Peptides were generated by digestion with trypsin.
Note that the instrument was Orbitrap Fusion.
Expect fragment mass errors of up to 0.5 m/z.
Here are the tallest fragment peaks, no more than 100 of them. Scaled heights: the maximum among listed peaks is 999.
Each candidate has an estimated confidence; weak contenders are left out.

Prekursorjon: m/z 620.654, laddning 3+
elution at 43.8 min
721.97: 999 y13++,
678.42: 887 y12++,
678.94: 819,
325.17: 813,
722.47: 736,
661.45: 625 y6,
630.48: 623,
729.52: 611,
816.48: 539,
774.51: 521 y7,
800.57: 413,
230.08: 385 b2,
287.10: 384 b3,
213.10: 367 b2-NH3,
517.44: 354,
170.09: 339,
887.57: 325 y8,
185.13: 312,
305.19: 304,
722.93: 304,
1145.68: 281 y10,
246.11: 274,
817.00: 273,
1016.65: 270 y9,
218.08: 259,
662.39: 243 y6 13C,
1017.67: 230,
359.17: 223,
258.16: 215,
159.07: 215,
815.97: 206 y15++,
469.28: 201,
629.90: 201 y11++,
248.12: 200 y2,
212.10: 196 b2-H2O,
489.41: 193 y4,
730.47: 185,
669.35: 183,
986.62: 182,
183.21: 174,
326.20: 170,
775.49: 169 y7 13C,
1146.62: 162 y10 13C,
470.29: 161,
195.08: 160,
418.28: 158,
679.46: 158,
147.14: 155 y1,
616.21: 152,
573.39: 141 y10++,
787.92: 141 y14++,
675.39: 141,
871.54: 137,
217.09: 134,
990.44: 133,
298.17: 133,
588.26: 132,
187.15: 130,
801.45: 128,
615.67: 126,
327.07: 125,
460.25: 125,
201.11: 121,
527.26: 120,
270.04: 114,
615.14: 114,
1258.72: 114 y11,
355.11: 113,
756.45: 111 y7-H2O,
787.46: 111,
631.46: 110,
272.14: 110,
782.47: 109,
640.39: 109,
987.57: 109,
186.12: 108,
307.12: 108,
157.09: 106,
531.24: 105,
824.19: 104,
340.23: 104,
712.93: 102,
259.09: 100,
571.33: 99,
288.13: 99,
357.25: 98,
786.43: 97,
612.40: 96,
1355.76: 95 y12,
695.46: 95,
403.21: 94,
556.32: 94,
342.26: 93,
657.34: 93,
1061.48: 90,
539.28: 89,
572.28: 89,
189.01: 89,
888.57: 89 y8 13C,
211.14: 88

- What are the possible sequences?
  1) DNGMSPLEELIGDKITK	0.99

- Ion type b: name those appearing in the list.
  b2 and b3.

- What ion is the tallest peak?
  The ion at m/z 721.97 is y13++, corresponding to the last 13 residues (SPLEELIGDKITK), charge 2+.

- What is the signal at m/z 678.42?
  m/z 678.42, ion y12++, the last 12 residues (PLEELIGDKITK), charge 2+.

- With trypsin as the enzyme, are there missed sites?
  1: after K14.